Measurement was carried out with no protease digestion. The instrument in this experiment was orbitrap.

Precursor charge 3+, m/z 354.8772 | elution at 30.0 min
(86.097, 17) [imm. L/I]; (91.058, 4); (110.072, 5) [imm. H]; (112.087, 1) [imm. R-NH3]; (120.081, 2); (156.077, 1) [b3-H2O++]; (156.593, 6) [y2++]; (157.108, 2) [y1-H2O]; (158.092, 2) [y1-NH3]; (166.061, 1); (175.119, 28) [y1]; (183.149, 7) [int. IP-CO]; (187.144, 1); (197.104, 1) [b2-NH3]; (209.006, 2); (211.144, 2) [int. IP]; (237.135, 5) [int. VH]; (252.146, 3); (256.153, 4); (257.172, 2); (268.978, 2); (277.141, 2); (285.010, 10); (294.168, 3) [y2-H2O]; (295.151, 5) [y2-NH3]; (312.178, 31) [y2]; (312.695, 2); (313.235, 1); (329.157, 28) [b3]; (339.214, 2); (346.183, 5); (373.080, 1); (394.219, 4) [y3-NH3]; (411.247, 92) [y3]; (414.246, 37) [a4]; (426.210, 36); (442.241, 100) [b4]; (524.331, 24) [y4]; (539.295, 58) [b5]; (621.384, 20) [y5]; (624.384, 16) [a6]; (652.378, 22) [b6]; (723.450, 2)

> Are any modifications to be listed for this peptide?
No, there is none to report.

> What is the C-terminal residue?
R = arginine.

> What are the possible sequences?
1. GRDIPIVHR: 0.99

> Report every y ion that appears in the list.
y1, y2, y3, y4 and y5.

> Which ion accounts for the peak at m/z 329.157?
m/z 329.157 is assigned as b3, that is, the first 3 residues (GRD), charge 1+.

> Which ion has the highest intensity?
Ion: b4. m/z: 442.241. Corresponds to the first 4 residues (GRDI), charge 1+.

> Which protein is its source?
Signal peptidase complex catalytic subunit SEC11C (SEC11C, Q9BY50), residues 101 to 109.